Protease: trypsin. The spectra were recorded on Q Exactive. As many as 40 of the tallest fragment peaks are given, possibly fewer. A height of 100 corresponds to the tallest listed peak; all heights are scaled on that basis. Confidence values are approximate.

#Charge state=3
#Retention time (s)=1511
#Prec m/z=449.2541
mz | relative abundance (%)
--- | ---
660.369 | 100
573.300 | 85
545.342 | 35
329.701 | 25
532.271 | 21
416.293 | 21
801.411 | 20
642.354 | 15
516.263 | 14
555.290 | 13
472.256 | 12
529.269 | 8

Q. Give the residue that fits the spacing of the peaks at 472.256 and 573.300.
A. Observed difference: 101.044. Matching residue: threonine (T). Residue mass: 101.048.

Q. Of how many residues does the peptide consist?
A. 11 residues long.

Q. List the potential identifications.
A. {"SLRDTIDELRK": 0.99}

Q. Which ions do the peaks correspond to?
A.
472.256,b4+
545.342,y4+
555.290,b5-H2O+
573.300,b5+
642.354,y5-H2O+
660.369,y5+
801.411,b7+

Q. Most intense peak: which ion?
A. At m/z 660.369: y5+, corresponding to the last 5 residues (DELRK), charge 1+.

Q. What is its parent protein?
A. Probable sucrose-phosphatase 2 (SPP2, Q9SJ66), residues 331 to 341; it is shared, with other genes numbering 1.

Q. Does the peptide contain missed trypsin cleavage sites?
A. 2 skipped, after R3 and R10.